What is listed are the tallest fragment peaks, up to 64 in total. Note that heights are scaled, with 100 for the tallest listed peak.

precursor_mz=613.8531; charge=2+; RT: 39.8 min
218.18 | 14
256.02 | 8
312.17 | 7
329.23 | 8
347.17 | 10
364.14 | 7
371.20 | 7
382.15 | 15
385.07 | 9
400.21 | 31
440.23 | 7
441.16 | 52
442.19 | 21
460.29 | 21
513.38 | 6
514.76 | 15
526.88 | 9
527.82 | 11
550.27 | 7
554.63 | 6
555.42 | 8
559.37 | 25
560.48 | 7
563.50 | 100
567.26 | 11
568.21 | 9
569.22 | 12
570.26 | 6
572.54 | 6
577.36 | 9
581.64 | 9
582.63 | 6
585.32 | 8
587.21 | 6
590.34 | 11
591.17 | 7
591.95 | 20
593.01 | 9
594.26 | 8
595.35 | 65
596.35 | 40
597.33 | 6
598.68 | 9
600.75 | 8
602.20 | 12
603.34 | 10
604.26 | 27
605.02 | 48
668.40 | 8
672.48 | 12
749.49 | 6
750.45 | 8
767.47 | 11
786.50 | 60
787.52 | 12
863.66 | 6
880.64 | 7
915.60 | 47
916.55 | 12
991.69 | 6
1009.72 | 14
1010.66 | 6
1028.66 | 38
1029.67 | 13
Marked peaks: [(218.18, "y2"), (312.17, "b3"), (329.23, "y3-H2O"), (347.17, "y3"), (441.16, "b4"), (442.19, "b4 13C"), (460.29, "y4"), (514.76, "y9^2"), (555.42, "b5"), (559.37, "y5"), (560.48, "y5 13C"), (563.50, "y10^2"), (605.02, "p-H2O^2"), (668.40, "b6"), (672.48, "y6"), (749.49, "b7-H2O"), (750.45, "b7-NH3"), (767.47, "b7"), (786.50, "y7"), (787.52, "y7 13C"), (863.66, "b8-NH3"), (880.64, "b8"), (915.60, "y8"), (916.55, "y8 13C"), (991.69, "b9-H2O"), (1009.72, "b9"), (1028.66, "y9"), (1029.67, "y9 13C")]
Peptide: TPLENLVLQ[Deamidated]AK
Probability: 99%
PTMs: deamidation on Q9; Molecular formula: C55H95N13O18; Precursor mass error: -0.1 ppm; Intensity explained: 57%; Bonds covered: 9 of 10; Source protein: ATP-dependent RNA helicase DHX30 (DHX30, Q7L2E3); Organism: Homo sapiens; Precursor neutral mass: 1225.692 Da; Residues the ladder does not order: A10-K11

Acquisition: The sample was taken from Homo sapiens. Conditions of this sample: strain: HEK293T; material: cells; treatment: bait: MALAT1-targeting guide RNA; method: CARPID proximity labelling, LC-MS/MS. The protease used was trypsin. Fragments were measured at unit resolution, so match them within 0.5 m/z.